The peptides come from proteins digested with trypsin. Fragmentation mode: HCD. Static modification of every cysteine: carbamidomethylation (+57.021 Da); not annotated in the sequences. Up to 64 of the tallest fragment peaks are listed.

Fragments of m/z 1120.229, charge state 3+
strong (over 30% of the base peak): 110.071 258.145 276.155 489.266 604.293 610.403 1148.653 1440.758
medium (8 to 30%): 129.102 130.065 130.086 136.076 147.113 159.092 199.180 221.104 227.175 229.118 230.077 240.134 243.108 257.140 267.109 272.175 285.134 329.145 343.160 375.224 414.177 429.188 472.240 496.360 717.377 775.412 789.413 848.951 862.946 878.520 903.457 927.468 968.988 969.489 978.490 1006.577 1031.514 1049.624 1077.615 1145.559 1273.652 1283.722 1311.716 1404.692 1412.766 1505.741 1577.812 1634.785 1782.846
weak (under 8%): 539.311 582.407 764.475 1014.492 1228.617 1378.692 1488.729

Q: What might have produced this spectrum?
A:
* ILLRNPGNQAAYEHFETMKNQWIDNVEK [very high, 99%]

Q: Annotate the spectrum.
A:
110.071  H immonium
129.102  y1-H2O
130.086  y1-NH3
136.076  Y immonium
147.113  y1
159.092  W immonium
199.180  a2
227.175  b2
229.118  internal-ID
230.077  internal-DN
243.108  internal-NQ
257.140  internal-HF-CO
258.145  y2-H2O
267.109  internal-EH
276.155  y2
285.134  internal-HF
329.145  internal-DNV
343.160  internal-IDN
375.224  y3
414.177  internal-EHF
429.188  internal-NQW
472.240  y4-NH3
489.266  y4
496.360  b4
539.311  b10 2+
582.407  a5
604.293  y5
610.403  b5
717.377  y6
764.475  b7
789.413  b14 2+
862.946  b15 2+
878.520  b8
903.457  y7
927.468  b16 2+
968.988  b17-H2O 2+
969.489  b17-H2O 2+ isotope
1006.577  b9
1014.492  y8-NH3
1031.514  y8
1049.624  a10
1077.615  b10
1145.559  y9
1148.653  b11
1228.617  b21 2+
1273.652  y10
1283.722  a12
1311.716  b12
1404.692  y11
1412.766  a13
1440.758  b13
1505.741  y12
1577.812  b14
1634.785  y13